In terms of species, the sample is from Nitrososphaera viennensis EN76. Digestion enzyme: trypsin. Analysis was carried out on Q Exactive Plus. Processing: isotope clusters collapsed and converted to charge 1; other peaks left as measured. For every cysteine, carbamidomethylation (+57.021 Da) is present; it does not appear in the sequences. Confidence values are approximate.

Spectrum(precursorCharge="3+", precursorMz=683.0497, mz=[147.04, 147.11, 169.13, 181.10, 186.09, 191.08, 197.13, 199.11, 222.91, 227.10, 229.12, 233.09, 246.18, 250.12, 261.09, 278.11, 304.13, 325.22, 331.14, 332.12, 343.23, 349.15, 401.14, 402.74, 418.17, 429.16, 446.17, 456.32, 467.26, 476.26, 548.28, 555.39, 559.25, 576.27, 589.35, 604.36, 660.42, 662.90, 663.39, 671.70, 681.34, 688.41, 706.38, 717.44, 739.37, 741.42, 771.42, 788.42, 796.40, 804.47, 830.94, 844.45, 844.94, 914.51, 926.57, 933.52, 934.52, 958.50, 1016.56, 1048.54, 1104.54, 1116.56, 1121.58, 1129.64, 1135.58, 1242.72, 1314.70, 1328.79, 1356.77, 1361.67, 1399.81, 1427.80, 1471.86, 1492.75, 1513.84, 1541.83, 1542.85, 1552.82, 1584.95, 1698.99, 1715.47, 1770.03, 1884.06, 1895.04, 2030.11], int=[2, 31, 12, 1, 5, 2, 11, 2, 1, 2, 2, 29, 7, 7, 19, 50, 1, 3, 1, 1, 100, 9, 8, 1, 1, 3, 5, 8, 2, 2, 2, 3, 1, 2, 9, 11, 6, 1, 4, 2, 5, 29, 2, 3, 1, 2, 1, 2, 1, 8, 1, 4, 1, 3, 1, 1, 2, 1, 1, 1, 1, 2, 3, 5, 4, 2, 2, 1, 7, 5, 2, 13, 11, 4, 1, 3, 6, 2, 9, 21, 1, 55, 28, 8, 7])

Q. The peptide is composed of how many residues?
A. 17 residues in total.

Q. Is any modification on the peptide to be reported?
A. No, none to report.

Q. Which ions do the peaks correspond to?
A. 147.11 y1, 246.18 y2, 343.23 y3, 456.32 y4, 555.39 y5, 926.57 y8, 662.90 y11^2, 1471.86 y12, 1584.95 y13, 1698.99 y14, 1770.03 y15, 1884.06 y16, 278.11 b2, 349.15 b3, 1121.58 b9, 1492.75 b12, 325.22 y3-18, 261.09 b2-17, 331.14 b3-18, 332.12 b3-17, 446.17 b4-17, 559.25 b5-17, 1104.54 b9-17, 844.45 b14-17^2, 250.12 a2, 169.13 internal PV-28, 186.09 internal NA, 197.13 internal PV, 229.12 internal EV

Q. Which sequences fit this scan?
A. YNANIFRLENKEVIPVK, 99%